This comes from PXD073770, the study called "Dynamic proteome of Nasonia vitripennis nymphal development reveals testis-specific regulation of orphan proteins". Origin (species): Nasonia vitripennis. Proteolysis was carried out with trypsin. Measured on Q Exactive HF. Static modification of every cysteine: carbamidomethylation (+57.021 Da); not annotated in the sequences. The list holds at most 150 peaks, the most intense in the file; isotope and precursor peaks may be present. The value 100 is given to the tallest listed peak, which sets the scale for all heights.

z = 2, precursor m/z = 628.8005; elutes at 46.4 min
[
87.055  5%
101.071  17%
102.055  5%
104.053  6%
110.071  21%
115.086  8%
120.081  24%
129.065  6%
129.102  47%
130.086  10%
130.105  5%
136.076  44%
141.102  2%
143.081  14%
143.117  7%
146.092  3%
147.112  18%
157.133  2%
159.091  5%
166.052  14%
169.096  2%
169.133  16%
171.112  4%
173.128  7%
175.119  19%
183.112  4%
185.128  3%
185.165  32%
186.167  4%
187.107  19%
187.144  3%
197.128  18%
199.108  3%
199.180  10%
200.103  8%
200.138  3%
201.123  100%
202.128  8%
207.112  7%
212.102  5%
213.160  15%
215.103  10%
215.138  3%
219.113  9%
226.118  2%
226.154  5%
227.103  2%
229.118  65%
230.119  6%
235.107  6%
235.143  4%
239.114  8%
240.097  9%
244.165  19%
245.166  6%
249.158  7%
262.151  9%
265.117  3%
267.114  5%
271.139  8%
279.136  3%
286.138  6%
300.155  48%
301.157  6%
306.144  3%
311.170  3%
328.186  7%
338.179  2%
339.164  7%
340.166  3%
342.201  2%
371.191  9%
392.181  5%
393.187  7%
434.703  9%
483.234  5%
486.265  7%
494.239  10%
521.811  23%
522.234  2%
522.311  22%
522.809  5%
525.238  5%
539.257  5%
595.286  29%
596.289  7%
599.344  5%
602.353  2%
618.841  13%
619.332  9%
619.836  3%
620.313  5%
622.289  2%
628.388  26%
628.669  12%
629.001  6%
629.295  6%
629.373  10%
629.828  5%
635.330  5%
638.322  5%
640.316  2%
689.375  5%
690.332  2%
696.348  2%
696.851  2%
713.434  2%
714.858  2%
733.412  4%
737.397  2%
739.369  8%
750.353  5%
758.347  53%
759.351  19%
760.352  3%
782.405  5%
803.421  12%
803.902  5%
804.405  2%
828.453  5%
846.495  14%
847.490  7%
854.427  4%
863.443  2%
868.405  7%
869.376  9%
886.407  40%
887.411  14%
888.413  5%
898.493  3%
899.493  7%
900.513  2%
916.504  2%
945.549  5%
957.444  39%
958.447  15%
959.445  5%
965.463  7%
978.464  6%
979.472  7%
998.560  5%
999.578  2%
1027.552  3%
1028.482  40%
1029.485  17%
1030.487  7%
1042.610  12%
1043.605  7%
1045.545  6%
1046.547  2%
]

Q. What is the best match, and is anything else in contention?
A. DIAAQYTTMSR
P(correct): 99%
Other contenders: none close

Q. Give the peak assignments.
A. 201.123 (a2); 229.118 (b2); 758.347 (y6); 300.155 (b3); 136.076 (imm Y); 1028.482 (y9); 886.407 (y7); 957.444 (y8); 595.286 (y5); 759.351 (y6 isotope); 175.119 (y1); 101.071 (imm Q); 1029.485 (y9 isotope); 958.447 (y8 isotope); 887.411 (y7 isotope); 143.081 (int(AA)); 494.239 (y4); 371.191 (b4); 434.703 (y7-H2O 2+); 869.376 (y7-NH3); 262.151 (y2); 115.086 (int(AA-CO)); 271.139 (int(AAQ)); 202.128 (a2 isotope); 200.103 (int(AQ)); 596.289 (y5 isotope); 1030.487 (y9 2nd isotope); 393.187 (y3); 230.119 (b2 isotope); 301.157 (b3 isotope); 104.053 (imm M); 888.413 (y7 2nd isotope); 959.445 (y8 2nd isotope); 760.352 (y6 2nd isotope); 185.128 (int(IA)); 265.117 (int(YT)); 157.133 (int(IA-CO))

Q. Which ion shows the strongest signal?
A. Peak at m/z 201.123, assigned a2: the first 2 residues (DI), charge 1+, minus CO.